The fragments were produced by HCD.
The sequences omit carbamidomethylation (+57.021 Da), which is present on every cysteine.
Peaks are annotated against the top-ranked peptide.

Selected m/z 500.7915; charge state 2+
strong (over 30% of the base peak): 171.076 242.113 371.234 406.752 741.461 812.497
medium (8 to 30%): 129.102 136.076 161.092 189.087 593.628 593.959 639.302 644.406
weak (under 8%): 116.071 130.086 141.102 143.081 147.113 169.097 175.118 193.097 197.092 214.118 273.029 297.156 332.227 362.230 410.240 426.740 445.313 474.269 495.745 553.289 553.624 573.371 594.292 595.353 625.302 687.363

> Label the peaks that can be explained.
147.113 [y1] | 332.227 [y3] | 445.313 [y4] | 573.371 [y5] | 644.406 [y6] | 741.461 [y7] | 371.234 [y7^2] | 812.497 [y8] | 406.752 [y8^2] | 189.087 [b2] | 129.102 [y1-H2O] | 130.086 [y1-NH3] | 171.076 [b2-H2O] | 242.113 [b3-H2O] | 161.092 [a2] | 141.102 [internal AP-CO] | 169.097 [internal AP] | 297.156 [internal PAQ] | 410.240 [internal PAQL] | 595.353 [internal PAQLGK]

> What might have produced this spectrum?
STAPAQLGKK, probability 99%

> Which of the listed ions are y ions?
y1, y3, y4, y5, y6, y7 and y8.

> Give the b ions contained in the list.
b2.

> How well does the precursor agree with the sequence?
The m/z calculates to 500.7929, so the error is -2.8 ppm.

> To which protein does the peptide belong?
Signal recognition particle receptor subunit beta (SRPRB, Q9Y5M8), residues 219 to 228.